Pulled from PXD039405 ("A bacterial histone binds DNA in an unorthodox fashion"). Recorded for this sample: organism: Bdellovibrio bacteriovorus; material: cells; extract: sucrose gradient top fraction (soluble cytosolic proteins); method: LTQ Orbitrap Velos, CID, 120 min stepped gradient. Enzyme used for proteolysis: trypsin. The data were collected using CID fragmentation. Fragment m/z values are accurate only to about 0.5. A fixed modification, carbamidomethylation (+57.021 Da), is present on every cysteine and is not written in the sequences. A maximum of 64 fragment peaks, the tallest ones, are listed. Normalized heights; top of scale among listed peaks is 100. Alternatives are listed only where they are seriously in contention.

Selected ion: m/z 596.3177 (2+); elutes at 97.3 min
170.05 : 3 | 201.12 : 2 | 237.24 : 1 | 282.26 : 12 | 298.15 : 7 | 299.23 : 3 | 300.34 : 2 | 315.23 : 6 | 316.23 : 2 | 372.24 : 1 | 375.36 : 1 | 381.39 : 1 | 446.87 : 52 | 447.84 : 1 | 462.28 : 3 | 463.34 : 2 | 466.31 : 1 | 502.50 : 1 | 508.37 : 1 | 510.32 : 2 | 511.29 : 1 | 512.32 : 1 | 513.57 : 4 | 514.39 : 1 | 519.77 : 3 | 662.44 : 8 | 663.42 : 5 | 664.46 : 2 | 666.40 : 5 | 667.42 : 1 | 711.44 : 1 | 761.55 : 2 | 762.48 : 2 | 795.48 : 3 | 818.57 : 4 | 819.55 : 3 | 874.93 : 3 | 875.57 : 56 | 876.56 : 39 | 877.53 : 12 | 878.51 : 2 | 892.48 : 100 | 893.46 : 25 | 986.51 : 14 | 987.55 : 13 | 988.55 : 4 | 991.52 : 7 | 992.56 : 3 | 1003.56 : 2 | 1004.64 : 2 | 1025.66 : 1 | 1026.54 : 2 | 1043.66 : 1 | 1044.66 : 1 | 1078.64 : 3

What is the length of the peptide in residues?
11 residues.

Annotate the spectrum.
510.32 is y4, 666.40 is y6, 795.48 is y7, 892.48 is y8, 446.87 is y8^2, 991.52 is y9, 1078.64 is y10, 282.26 is b3-18, 667.42 is y6 M+1, 893.46 is y8 M+1, 992.56 is y9 M+1

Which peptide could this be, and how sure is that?
ISVPEGVESFK (prob. 0.99)